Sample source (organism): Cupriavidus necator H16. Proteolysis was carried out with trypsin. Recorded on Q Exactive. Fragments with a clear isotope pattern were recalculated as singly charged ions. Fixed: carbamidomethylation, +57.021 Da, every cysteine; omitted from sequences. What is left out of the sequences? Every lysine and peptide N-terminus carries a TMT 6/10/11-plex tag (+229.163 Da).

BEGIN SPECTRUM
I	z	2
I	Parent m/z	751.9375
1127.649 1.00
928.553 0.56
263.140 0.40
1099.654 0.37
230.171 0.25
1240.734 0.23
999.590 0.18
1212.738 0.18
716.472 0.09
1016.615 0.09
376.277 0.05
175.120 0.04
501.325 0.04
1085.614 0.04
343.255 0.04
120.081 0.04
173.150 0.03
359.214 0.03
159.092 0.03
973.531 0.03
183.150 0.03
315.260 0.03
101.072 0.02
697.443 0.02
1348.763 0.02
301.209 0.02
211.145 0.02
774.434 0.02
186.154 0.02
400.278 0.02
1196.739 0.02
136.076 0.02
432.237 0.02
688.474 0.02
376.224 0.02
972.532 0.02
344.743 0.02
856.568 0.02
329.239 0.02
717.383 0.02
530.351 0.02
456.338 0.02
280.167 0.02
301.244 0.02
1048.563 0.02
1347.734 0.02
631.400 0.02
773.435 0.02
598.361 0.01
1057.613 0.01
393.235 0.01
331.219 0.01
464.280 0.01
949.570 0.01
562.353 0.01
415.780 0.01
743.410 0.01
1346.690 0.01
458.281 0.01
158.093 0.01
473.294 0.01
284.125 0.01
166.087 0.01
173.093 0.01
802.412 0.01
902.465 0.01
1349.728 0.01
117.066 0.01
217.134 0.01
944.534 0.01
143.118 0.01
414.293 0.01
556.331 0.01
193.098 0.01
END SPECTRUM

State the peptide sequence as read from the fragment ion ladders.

The neutral mass is 1501.860 Da for the 2+ precursor at m/z 751.9375.

The y ladder begins at 19.018 (water plus a proton) and is read from the C-terminus:
y1 166.087: +147.069 = F
y2 263.140: +97.053 = P
y3 376.224: +113.084 = L/I
Delta mass, final y ion to intact peptide (MH+): 1126.64 = an unread stretch

b fragments, read from the N-terminus, starting with one proton (1.007):
b1 359.214: +358.207 = E with the terminal +229.16
b2 716.472: +357.258 = K(+229.16)
b4 928.553: +212.081 = a mass that would fit D + P
b5 999.590: +71.037 = A
b6 1127.649: +128.059 = Q
b7 1240.734: +113.085 = L/I
Delta (MH+ - H2O - last b): 244.12 = a mass that would fit F + P, or L/I + M

That gives EK[gap 212.081]AQLPF; these steps do not settle the rest. I and L are not distinguished.

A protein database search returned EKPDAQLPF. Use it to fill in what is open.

Gap 212.081 -> PD (212.080)
Total: 1501.855 Da calculated, 1501.860 Da from the precursor.

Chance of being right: 0.98
Matched peaks:
1127.649 b(6)
928.553 b(4)
263.140 y(2)
1099.654 a(6)
230.171 intact tag
1240.734 b(7)
999.590 b(5)
1212.738 a(7)
716.472 b(2)
120.081 immonium F
359.214 b(1)
183.150 internal LP-CO
101.072 immonium Q
211.145 internal LP
688.474 a(2)
376.224 y(3)
331.219 a(1)
284.125 internal PDA
166.087 y(1)